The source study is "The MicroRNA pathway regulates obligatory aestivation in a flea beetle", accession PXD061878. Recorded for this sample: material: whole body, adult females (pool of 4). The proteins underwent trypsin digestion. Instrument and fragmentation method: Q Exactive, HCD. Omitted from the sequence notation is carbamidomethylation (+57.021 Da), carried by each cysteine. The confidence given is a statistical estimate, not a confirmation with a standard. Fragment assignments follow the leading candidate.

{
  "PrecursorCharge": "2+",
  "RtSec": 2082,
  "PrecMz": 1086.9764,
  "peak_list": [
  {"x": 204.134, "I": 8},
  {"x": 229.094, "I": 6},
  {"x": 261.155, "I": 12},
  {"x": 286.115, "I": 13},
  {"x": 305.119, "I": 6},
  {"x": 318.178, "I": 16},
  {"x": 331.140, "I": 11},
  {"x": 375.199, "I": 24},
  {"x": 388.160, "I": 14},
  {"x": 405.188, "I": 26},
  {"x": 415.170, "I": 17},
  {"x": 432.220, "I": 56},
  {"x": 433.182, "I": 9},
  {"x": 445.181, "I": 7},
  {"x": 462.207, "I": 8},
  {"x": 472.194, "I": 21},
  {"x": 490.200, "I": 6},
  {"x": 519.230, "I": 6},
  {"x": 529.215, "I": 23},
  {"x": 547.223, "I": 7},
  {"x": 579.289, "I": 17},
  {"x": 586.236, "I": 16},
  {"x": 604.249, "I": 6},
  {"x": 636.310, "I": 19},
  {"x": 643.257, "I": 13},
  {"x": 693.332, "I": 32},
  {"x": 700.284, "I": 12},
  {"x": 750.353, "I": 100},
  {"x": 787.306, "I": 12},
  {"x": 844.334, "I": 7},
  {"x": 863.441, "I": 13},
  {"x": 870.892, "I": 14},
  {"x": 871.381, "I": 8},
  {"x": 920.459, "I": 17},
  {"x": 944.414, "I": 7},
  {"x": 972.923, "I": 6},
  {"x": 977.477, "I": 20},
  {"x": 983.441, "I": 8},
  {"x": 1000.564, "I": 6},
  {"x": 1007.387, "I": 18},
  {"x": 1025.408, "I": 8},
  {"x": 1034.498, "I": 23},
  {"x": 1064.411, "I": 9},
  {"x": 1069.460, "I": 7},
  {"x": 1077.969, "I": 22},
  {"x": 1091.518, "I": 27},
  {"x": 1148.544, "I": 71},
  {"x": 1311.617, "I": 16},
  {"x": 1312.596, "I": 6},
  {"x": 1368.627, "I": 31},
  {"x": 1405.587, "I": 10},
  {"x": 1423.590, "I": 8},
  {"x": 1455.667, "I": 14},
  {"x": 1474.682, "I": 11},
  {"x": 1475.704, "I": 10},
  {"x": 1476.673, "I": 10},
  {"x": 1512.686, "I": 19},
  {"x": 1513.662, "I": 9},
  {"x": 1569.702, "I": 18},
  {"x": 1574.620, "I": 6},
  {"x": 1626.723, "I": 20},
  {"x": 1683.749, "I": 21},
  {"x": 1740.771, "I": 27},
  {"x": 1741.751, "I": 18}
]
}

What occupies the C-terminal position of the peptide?
It is lysine (K).

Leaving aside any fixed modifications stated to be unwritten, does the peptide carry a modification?
No, there is none to report.

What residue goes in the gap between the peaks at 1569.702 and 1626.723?
Gap: 57.021 | Match: glycine (G) | Residue mass: 57.021

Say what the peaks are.
204.134: y2; 229.094: b4; 261.155: y3; 286.115: b5; 318.178: y4; 375.199: y5; 405.188: a6; 415.170: b6-H2O; 432.220: y6; 433.182: b6; 462.207: a7; 472.194: b7-H2O; 490.200: b7; 519.230: a8; 529.215: b8-H2O; 547.223: b8; 579.289: y7; 586.236: b9-H2O; 604.249: b9; 636.310: y8; 643.257: b10-H2O; 693.332: y9; 700.284: b11-H2O; 750.353: y10; 787.306: b12-H2O; 844.334: b13-H2O; 863.441: y11; 870.892: y24 2+; 920.459: y12; 944.414: y25 2+; 972.923: y26 2+; 977.477: y13; 1007.387: b14-H2O; 1025.408: b14; 1034.498: y14; 1064.411: b15-H2O; 1077.969: precursor-H2O 2+; 1091.518: y15; 1148.544: y16; 1311.617: y17; 1368.627: y18; 1405.587: b20-H2O; 1423.590: b20; 1455.667: y19; 1512.686: y20; 1569.702: y21; 1626.723: y22; 1683.749: y23; 1740.771: y24; 1741.751: b24

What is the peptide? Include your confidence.
GGGGGFGGGGGSGYGGGGGIGGGFGGGGGK
Estimated probability: 99%
Alternatives: nothing close

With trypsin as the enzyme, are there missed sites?
No missed cleavages.

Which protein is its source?
Uncharacterized protein (PSYICH_LOCUS6019, A0A9P0CS38), residues 37 to 66.

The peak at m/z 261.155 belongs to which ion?
The peak at m/z 261.155 is assigned to y3, which represents the last 3 residues (GGK), charge 1+.

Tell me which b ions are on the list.
b4, b5, b6, b7, b8, b9, b14, b20 and b24.